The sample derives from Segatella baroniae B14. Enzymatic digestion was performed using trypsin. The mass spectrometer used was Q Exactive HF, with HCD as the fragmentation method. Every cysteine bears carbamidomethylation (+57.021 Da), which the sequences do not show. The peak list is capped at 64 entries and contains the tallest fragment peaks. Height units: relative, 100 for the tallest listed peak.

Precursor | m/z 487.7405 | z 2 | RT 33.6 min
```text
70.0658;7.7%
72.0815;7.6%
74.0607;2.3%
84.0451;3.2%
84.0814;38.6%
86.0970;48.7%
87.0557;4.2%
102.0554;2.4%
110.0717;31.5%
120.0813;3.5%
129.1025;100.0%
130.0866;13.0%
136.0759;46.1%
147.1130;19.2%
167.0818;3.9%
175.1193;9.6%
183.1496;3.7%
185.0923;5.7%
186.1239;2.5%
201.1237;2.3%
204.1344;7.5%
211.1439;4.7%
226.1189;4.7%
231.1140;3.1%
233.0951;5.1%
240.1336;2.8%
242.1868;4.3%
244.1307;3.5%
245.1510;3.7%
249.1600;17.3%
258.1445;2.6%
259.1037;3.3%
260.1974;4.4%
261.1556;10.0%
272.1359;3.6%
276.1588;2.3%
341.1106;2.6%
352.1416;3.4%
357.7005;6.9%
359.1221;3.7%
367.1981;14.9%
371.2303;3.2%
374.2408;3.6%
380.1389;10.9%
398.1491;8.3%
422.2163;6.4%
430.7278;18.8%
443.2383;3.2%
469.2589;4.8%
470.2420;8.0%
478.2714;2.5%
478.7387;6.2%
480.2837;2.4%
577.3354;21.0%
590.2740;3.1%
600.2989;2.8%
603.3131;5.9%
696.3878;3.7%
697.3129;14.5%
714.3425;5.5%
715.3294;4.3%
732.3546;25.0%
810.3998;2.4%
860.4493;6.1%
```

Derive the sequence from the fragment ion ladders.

Given a precursor m/z of 487.7405 and a charge of 2+, the neutral mass equals 973.466 Da.

y series (read from the C-terminus; start 19.018, water plus a proton):
y1 147.1130: +128.0952 = K
y2 204.1344: +57.0214 = G
y3 367.1981: +163.0637 = Y
y4 480.2837: +113.0856 = L/I
y5 577.3354: +97.0517 = P
Difference between MH+ and the last y ion: 397.14 = unidentified residues

Sequence with mass gaps: (397.14 Da)PLYGK. L is written for L/I.

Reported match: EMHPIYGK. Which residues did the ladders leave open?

Gap 397.14 -> EMH (397.142)
Total: 973.469 Da calculated, 973.466 Da from the precursor.

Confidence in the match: 0.99
Peak identities: 147.1130 y1 +K; 204.1344 y2 +G; 367.1981 y3 +Y; 480.2837 y4 +I; 577.3354 y5 +P; 357.7005 y6²⁺ +H; 398.1491 b3 +EMH; 129.1025 y1-H2O; 130.0866 y1-NH3; 186.1239 y2-H2O; 380.1389 b3-H2O; 590.2740 b5-H2O; 102.0554 a1; 233.0951 a2; 478.7387 parent-H2O²⁺; 70.0658 Imm-P; 84.0451 Imm-E-H2O; 84.0814 Imm-K-NH3; 86.0970 Imm-L/I; 110.0717 Imm-H; 136.0759 Imm-Y